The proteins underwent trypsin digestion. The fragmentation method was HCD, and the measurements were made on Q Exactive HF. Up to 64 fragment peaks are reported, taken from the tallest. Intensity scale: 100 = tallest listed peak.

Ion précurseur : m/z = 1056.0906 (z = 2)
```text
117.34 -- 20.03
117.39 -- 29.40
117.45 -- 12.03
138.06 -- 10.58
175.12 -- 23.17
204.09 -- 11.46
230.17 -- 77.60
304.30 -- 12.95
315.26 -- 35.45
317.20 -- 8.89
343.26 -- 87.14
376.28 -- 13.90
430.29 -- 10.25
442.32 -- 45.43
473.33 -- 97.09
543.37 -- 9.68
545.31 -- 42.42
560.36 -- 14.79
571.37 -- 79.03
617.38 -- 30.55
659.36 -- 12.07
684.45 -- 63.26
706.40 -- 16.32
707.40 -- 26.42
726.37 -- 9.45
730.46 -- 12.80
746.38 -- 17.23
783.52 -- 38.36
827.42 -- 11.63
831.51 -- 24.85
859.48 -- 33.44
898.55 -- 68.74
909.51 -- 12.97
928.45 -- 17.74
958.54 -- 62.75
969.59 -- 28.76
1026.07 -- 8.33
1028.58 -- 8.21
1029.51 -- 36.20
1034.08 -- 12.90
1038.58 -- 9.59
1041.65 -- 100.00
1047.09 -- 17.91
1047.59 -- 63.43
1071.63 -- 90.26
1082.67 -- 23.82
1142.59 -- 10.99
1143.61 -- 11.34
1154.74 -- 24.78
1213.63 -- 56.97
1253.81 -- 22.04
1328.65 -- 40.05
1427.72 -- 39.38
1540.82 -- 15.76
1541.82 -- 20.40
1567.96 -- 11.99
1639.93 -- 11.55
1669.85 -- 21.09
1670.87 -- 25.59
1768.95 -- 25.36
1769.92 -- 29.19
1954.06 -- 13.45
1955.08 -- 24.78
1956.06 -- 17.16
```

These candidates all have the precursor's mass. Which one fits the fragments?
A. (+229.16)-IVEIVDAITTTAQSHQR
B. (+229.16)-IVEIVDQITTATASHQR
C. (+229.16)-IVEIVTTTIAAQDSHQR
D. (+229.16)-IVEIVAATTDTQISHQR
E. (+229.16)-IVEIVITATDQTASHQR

The answer is A. Count the b and y ions that match: 19 for A, 13 for B, 11 for C, 11 for D and 12 for E.

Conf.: very high
Annotated peaks:
y1+ +R	175.12
y6+	726.37
y7+ +T	827.42
y8+ +T	928.45
y9+ +T	1029.51
y10+ +I	1142.59
y11+ +A	1213.63
y12+ +D	1328.65
y13+ +V	1427.72
y14+ +I	1540.82
y15+ +E	1669.85
b1+ +(+229.16)-I	343.26
b2+ +V	442.32
b3+ +E	571.37
b4+ +I	684.45
b5+ +V	783.52
b6+ +D	898.55
b7+ +A	969.59
b8+ +I	1082.67
a1+	315.26
a3+	543.37
precursor-H2O++	1047.09
intact tag	230.17
y14+ 13C	1541.82
y15+ 13C	1670.87